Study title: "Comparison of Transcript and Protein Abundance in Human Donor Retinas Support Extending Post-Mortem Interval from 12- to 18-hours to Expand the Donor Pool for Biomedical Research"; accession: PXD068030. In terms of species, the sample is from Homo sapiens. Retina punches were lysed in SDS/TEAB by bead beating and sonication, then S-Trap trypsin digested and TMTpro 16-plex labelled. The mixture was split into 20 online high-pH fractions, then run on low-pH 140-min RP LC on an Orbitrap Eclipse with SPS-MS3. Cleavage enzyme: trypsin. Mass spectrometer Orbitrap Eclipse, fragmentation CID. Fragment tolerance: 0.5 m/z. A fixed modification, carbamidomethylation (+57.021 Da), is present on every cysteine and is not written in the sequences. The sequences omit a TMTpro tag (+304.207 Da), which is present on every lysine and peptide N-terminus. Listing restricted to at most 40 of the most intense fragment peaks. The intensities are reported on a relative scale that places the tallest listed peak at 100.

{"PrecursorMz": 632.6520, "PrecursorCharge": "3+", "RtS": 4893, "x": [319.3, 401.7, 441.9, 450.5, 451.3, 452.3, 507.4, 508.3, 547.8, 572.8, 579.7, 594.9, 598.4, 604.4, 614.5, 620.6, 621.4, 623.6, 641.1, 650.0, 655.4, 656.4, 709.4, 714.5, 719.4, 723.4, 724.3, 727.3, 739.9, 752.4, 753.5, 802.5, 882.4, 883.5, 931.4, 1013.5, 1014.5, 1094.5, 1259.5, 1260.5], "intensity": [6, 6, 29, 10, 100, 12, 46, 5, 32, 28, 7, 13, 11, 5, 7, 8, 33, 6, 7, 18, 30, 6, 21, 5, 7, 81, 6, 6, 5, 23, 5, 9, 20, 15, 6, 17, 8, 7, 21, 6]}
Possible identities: {"WNNYMMDWK": "near certain, 99%"}
PTMs: only the fixed ones | Chemical formula: C75[13C]14H128N16[15N]4O21S2 | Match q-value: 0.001 | Source protein: Cholinesterase (BCHE, P06276) | Taxon: Homo sapiens | Order not fixed by the main ion series: W1-N3
Labelled peaks: 451.3 (y1), 723.4 (b8^2), 507.4 (b5^2), 621.4 (b7-18^2), 441.9 (b4^2), 572.8 (b6^2), 752.4 (y3), 1259.5 (b7), 882.4 (b4), 1013.5 (b5), 452.3 (y1 M+1), 719.4 (b3), 1260.5 (b7 M+1), 319.3 (y2^2), 753.5 (y3 M+1), 714.5 (b8-18^2)